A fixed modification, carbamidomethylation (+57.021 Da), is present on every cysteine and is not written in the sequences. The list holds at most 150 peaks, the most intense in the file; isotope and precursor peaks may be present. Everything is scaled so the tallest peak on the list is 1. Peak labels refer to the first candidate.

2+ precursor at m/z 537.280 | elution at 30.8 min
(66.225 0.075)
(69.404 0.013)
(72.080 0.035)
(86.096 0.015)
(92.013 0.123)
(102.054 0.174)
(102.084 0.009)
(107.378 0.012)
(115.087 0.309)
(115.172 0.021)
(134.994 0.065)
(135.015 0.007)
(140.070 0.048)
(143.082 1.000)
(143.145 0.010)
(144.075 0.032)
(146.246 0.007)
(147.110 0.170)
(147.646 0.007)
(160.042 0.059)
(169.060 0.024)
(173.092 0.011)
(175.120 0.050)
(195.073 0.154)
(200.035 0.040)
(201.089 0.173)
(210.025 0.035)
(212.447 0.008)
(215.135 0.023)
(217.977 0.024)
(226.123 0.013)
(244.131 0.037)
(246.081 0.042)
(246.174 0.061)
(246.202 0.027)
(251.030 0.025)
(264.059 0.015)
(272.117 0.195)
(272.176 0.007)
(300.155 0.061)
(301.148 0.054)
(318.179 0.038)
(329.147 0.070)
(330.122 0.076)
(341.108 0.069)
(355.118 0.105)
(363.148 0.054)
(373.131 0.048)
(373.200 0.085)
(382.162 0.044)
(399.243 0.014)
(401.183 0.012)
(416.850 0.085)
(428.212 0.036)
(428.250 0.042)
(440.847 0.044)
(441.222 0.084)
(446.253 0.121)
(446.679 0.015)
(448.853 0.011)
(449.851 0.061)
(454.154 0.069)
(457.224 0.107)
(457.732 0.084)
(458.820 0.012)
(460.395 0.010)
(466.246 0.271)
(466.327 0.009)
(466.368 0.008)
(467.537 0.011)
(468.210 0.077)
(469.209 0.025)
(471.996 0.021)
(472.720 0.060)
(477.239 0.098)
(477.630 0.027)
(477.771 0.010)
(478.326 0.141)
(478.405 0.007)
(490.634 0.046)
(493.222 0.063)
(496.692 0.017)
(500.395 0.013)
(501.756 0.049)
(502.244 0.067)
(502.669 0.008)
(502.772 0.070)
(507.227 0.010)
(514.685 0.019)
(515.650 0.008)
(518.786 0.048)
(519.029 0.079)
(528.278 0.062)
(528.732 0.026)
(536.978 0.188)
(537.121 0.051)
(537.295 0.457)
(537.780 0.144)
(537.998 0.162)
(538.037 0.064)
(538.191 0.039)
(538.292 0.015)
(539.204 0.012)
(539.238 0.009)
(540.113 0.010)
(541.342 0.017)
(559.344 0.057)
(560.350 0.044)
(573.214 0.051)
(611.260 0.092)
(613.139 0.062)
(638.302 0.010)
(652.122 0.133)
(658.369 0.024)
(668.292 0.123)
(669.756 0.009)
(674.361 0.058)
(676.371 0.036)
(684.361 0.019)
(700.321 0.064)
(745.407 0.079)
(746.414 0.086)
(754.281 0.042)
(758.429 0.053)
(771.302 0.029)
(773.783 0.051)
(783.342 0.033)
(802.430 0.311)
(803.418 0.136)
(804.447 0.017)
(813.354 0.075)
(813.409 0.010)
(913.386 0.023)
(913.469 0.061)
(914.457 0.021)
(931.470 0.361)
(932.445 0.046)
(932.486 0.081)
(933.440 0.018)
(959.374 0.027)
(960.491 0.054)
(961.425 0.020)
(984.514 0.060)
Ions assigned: y1 +K = 147.110 | y4 +AEV = 446.253 | y5 +L = 559.344 | y6 +D = 674.361 | y7 +A = 745.407 | y8 +G = 802.430 | y9 +E = 931.470 | y9²⁺ = 466.246 | y10²⁺ +A = 501.756 | b2 +AA = 143.082 | b4 +EG = 329.147 | y4-H2O = 428.250 | y5-H2O = 541.342 | y9-H2O = 913.469 | y9-NH3 = 914.457 | y9-NH3²⁺ = 457.732 | y10-H2O = 984.514 | a2 = 115.087 | a3 = 244.131 | a4 = 301.148 | precursor-H2O²⁺ = 528.278 | int AE-CO = 173.092 | int AE = 201.089 | int ADL = 300.155 | immonium V = 72.080 | immonium L/I = 86.096 | immonium E = 102.054 | y5 13C = 560.350
Suggested sequence: AAEGADLAEVK
Match confidence: 0.90
Modifications: none
Formula: C45H76N12O18
Explained intensity: 39%
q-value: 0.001
Protein match: Dihydroxyacetone kinase (dhaK, I3R503)
Residues: 163-173
Precursor neutral mass: 1072.545 Da

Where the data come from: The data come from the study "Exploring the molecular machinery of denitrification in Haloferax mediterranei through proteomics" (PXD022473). The sample derives from Haloferax mediterranei ATCC 33500. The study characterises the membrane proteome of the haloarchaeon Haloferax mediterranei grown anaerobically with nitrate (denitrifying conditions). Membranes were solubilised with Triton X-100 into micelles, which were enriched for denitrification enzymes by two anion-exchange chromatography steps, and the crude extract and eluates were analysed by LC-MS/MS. The sample: strain: R-4 (ATCC 33500); material: membrane fraction (detergent micelles); genotype: wild type; treatment: anaerobic with 50 mM nitrate (denitrifying); time: 6 days anaerobic incubation; medium: 20% salt water with 0.5% yeast extract; extract: Triton X-100 solubilised membrane proteins; method: reversed-phase peptide LC, positive ESI QTOF, Auto MS/MS. Proteolytic enzyme: trypsin. MS/MS fragmentation: CID.